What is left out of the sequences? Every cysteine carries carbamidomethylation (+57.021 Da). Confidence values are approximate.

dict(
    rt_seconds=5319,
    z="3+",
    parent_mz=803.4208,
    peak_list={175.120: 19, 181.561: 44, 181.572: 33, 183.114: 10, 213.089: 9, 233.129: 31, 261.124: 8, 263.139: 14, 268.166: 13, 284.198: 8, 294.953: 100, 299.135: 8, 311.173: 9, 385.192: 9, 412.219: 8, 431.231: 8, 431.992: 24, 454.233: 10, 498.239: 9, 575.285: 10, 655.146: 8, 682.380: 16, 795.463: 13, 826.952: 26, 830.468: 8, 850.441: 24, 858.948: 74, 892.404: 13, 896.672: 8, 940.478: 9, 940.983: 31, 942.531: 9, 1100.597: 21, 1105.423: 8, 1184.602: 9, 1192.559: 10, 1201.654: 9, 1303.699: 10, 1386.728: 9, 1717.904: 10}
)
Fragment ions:
ion	m/z
y15++	858.948
y15-CH4SO++	826.952
y15-NH3++	850.441
y9	1100.597
y1	175.120
y5	682.380
internal-PGL	268.166
y6	795.463
b2-H2O	183.114
y16++	940.478
y7	942.531
y10	1201.654
internal-LYPG	431.231
Proposed peptides:
  VTGGTLYPGLM[Oxidation]TTSAFIWHALR | high
Molecular formula: C111H170N28O30S | Calculated monoisotopic mass: 2407.2358 Da | Intensity explained: 35% | Cleavages seen: 8 of 21 | Protein: Dolichyl-diphosphooligosaccharide--protein glycosyltransferase subunit STT3 (STT3, P39007) | Location: 81-102 | Protein's organism: Saccharomyces cerevisiae | Neutral mass: 2407.241 Da | Order not fixed by the main ion series: V1-L6, P8-T12, S14-A15, W18-L21

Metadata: Biological source: Saccharomyces cerevisiae. Conditions of this sample: material: cells; medium: medium lacking leucine and uracil. The digestion used trypsin. MS2 spectra: HCD, acquired on Orbitrap Eclipse.